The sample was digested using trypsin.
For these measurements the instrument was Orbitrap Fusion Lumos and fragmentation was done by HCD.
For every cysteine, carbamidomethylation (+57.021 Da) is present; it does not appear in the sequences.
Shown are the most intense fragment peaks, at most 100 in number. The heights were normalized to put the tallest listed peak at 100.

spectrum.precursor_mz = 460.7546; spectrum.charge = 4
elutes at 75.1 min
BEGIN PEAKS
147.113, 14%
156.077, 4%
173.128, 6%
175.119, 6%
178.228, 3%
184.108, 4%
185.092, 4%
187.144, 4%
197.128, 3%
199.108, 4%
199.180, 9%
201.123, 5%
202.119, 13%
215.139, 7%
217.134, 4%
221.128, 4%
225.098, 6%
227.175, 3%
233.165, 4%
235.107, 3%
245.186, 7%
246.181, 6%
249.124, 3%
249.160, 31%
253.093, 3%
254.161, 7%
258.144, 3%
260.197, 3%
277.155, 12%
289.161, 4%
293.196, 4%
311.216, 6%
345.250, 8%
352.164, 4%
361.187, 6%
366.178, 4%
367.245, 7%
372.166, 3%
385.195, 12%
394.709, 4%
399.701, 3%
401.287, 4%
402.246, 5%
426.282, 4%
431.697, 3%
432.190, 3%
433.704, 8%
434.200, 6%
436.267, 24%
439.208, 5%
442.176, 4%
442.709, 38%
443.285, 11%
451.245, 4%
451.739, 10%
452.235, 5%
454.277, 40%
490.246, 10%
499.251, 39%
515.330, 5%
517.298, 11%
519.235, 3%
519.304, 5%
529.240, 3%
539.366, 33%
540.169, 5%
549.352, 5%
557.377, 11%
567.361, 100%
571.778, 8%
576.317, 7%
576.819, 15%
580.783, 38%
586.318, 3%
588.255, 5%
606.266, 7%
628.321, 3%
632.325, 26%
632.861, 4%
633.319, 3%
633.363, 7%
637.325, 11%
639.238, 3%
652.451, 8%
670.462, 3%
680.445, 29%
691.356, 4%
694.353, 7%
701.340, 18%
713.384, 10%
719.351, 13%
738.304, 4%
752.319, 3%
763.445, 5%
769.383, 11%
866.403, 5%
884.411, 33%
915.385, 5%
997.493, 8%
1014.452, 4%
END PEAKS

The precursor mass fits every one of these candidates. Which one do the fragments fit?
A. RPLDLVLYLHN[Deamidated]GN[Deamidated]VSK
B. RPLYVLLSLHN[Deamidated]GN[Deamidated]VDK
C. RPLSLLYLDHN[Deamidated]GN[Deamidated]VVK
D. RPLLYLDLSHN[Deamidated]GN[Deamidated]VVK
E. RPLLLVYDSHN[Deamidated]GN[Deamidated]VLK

The answer is C, RPLSLLYLDHN[Deamidated]GN[Deamidated]VVK. Matches (b and y ions) = 3 for A, 3 for B, 19 for C, 11 for D and 4 for E.

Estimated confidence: 0.99
Fragment annotation: 147.113 [y1], 173.128 [y3²⁺], 175.119 [b3-H2O²⁺], 199.180 [internal LL-CO], 201.123 [internal LS], 225.098 [internal DH-CO], 227.175 [internal LL], 246.181 [y2], 249.160 [internal LY-CO], 253.093 [internal DH], 254.161 [b2], 277.155 [internal LY], 345.250 [y3], 366.178 [internal LDH], 367.245 [b3], 385.195 [y7²⁺], 426.282 [a4], 433.704 [y8-H2O²⁺], 434.200 [y8-NH3²⁺], 436.267 [b4-H2O], 442.709 [y8²⁺], 454.277 [b4], 490.246 [y9-H2O²⁺], 499.251 [y9²⁺], 517.298 [y5], 529.240 [internal YLDH], 539.366 [a5], 549.352 [b5-H2O], 567.361 [b5], 571.778 [y10-H2O²⁺], 580.783 [y10²⁺], 628.321 [y11-H2O²⁺], 632.325 [y6], 637.325 [y11²⁺], 652.451 [a6], 680.445 [b6], 769.383 [y7], 866.403 [y8-H2O], 884.411 [y8], 997.493 [y9]